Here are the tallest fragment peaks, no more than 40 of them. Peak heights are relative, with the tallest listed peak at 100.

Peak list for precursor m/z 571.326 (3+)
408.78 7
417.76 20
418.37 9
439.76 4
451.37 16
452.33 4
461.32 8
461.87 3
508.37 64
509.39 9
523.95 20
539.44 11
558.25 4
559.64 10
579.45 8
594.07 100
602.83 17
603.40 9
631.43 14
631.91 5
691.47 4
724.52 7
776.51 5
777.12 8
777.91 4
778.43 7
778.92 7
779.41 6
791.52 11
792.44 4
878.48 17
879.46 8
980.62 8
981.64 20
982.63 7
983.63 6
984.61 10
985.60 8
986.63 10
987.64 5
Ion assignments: y1 +K(tmtpro) at 451.37, y2 +G at 508.37, y3 +A at 579.45, y6^2 +PAS at 417.76, y7^2 +S at 461.32, b4 at 791.52, b5 +S at 878.48, b5^2 at 439.76, b7^2 +PA at 523.95, b10^2 +SAG at 631.43, b9-H2O^2 at 594.07, y2+i at 509.39, b4+i at 792.44, b5+i at 879.46
Top hit: (tmtpro)-WNSVSPASAGK(tmtpro) (high, 99%)
Modifications: a TMTpro tag on the N-terminus and a TMTpro tag on K11
Elemental formula: C64[13C]14H124N16[15N]4O22
Calculated mass: 1710.9550 Da
Backbone bonds with an ion: 6 of 10
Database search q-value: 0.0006
Protein match: Protein LYRIC (MTDH, Q86UE4)
Location: 304-314
Protein's organism: Homo sapiens
Neutral mass: 1710.956 Da

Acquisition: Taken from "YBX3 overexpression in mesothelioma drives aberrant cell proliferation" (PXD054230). Taxonomy: Homo sapiens. Recorded for this sample: material: cultured cells; mixed conditions: mesothelioma patient-derived cell lines 7T, 8T, 13T and healthy primary control cells. Digestion protease: trypsin. Recorded with CID fragmentation (instrument: Orbitrap Fusion Lumos). Low-resolution MS/MS; allow 0.5 m/z on fragment masses.